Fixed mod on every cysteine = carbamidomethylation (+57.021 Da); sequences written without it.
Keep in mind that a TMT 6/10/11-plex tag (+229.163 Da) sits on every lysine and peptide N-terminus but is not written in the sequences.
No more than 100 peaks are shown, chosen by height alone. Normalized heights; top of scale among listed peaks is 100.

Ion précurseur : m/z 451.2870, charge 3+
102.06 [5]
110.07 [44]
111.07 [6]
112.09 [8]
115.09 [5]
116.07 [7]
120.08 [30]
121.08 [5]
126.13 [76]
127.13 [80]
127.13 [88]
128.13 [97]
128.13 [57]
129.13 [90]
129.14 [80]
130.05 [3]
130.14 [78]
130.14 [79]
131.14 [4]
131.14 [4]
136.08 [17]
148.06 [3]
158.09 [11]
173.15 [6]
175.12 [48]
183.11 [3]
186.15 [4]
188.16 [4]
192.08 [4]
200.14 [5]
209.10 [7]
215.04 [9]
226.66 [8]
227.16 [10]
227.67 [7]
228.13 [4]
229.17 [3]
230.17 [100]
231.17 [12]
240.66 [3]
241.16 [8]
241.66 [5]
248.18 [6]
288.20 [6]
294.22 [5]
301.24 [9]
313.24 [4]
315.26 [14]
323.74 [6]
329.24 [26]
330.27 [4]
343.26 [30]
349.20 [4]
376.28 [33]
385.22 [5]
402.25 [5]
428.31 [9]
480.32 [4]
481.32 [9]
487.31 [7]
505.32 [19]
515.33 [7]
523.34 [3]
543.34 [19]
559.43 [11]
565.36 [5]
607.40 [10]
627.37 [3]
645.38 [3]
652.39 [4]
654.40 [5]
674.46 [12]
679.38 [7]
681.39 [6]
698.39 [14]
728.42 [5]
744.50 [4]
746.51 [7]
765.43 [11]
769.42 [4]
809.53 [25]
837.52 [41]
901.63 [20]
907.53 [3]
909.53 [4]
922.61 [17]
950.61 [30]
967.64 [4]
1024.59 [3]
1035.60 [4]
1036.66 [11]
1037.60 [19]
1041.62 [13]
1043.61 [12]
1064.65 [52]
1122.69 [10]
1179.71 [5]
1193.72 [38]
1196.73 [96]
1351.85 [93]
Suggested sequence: KSYLNIR - 99%
Intensity explained: 64%
Bond coverage: 6 of 6
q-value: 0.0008
Protein: Exosome complex component RRP43 (EXOSC8, Q96B26)
Location: 184-190
Taxon: Homo sapiens
Peak labels: y1 +R 175.12, y2 +I 288.20, y3 +N 402.25, y4 +L 515.33, y6 +SY 765.43, b1²⁺ +K 294.22, b2 +S 674.46, b3 +Y 837.52, b4 +L 950.61, b5 +N 1064.65, y1-NH3 158.09, y3-NH3 385.22, a1 559.43, a3 809.53, a4 922.61, a5 1036.66, precursor 1351.85, immonium R-NH3 112.09, immonium Y 136.08, whole tag 230.17, tag reporter 126.13, tag reporter 127.13, tag reporter 127.13, tag reporter 128.13, tag reporter 128.13, tag reporter 129.13, tag reporter 129.14, tag reporter 130.14, tag reporter 130.14, tag reporter 131.14, tag reporter 131.14, whole tag+i 231.17

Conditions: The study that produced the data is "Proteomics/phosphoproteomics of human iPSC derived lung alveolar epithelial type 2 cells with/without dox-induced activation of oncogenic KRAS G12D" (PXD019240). The material is from Homo sapiens. Conditions of this sample: strain: iPSC line with NKX2-1 GFP and SFTPC tdTomato reporters; material: iPSC-derived alveolar epithelial type 2 cells; genotype: doxycycline-inducible KRAS G12D in AAVS1; extract: whole proteome; tmt mix: doxycycline vs vehicle. The peptides result from digestion with trypsin. Run on Q Exactive HF-X. Note that fragments of known charge are reported as if singly charged.